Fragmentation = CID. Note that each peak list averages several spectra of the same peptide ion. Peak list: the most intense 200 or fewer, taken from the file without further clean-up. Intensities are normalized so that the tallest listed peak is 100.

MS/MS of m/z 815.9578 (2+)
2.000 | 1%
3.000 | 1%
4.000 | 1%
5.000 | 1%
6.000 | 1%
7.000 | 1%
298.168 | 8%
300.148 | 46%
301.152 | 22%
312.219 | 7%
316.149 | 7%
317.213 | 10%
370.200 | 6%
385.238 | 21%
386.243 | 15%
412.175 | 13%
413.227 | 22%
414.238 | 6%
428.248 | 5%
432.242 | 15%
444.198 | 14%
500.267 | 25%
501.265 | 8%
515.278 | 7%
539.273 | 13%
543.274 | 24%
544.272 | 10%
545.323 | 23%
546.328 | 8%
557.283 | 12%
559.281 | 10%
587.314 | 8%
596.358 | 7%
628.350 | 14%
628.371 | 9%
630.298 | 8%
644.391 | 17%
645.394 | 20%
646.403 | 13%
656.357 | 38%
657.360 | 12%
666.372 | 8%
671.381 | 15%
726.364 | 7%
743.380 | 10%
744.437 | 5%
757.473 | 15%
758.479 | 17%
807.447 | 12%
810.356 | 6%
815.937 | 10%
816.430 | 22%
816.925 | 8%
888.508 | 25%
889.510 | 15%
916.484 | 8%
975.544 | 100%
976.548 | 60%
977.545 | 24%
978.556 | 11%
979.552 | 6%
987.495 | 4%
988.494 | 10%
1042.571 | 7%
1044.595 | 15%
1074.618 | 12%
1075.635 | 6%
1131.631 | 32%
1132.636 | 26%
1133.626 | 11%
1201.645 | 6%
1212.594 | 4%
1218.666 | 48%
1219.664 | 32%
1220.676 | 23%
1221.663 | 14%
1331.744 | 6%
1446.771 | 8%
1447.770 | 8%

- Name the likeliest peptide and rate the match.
  AIDISGVSMLVIDGLK [firm]

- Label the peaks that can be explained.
  b3 = 300.148; b3 iso1 = 301.152; int DIS = 316.149; y3 = 317.213; a4 = 385.238; b4 = 413.227; y4-18 = 414.238; y4 = 432.242; b5 = 500.267; b5 iso1 = 501.265; b6-18 = 539.273; y5 = 545.323; y5 iso1 = 546.328; b6 = 557.283; a7 = 628.350; y6 = 644.391; b7 = 656.357; b7 iso1 = 657.360; y13(2+) = 666.372; b8 = 743.380; y7 = 757.473; precursor-17(2+) = 807.447; precursor(2+) = 815.937; y8 = 888.508; y8 iso1 = 889.510; y9 = 975.544; y9 iso1 = 976.548; y9 iso2 = 977.545; y9 iso3 = 978.556; b10 = 987.495; y10 = 1074.618; y10 iso1 = 1075.635; y11 = 1131.631; y11 iso1 = 1132.636; y11 iso2 = 1133.626; y12-17 = 1201.645; y12 = 1218.666; y12 iso1 = 1219.664; y12 iso2 = 1220.676; y12 iso3 = 1221.663; y13 = 1331.744; y14 = 1446.771; y14 iso1 = 1447.770

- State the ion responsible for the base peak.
  That peak, m/z 975.544, is y9: the last 9 residues (SMLVIDGLK), charge 1+.

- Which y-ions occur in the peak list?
  y3, y4, y5, y6, y7, y8, y9, y10, y11, y12, y13 and y14.

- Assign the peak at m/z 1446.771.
  The peak at m/z 1446.771 comes from y14, that is, the last 14 residues (DISGVSMLVIDGLK), charge 1+.

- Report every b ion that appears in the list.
  b3, b4, b5, b6, b7, b8 and b10.